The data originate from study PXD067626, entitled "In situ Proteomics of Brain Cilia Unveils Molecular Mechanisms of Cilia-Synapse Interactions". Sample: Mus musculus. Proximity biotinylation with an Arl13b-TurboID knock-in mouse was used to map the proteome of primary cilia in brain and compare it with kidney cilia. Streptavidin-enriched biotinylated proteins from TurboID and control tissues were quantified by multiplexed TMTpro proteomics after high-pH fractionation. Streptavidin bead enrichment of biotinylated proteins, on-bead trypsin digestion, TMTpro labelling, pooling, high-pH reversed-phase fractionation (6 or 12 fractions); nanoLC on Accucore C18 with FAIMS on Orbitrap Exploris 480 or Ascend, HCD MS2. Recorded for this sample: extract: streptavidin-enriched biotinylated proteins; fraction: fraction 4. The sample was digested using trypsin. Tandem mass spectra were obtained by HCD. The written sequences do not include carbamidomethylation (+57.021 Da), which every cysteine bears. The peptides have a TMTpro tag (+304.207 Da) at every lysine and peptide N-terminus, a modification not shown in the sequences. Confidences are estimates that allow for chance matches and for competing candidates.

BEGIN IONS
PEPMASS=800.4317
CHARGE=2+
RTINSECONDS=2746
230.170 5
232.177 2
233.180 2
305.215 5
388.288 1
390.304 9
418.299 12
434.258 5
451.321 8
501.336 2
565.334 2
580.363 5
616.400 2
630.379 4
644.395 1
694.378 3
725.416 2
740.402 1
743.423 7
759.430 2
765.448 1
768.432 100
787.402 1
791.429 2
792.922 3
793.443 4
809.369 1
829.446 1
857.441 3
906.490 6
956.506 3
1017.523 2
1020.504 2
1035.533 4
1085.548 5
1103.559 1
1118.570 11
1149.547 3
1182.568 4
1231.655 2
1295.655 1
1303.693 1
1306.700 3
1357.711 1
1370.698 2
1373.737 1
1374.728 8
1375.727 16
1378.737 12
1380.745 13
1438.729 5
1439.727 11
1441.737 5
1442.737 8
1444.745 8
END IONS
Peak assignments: y1 +K 451.321; y2 +E 580.363; y3 +Y 743.423; y4 +Y 906.490; y5 +E 1035.533; y6 +M(+15.99) 1182.568; b1 +I 418.299; b2 +M(+15.99) 565.334; b3 +E 694.378; b4 +Y 857.441; b5 +Y 1020.504; b6 +E 1149.547; y3-H2O 725.416; y5-H2O 1017.523; y6-CH4SO 1118.570; b2-CH4SO 501.336; b3-CH4SO 630.379; b4-CH4SO 793.443; b5-CH4SO 956.506; b6-CH4SO 1085.548; a1 390.304; a4 829.446; prec-CH4SO++ 768.432; prec-H2O++ 791.429; whole tag 305.215
Likeliest peptide: IM(+15.99)EYYEK
Probability: 0.99
Formula: C61[13C]14H116N10[15N]4O21S
Mass error: -1.4 ppm
Matched intensity: 63%
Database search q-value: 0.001
From protein: V-type proton ATPase subunit E 1 (Atp6v1e1, P50518)
Protein positions: 53-59
Protein's organism: Mus musculus
Measured neutral mass: 1598.849 Da
Stretches of unproven order: none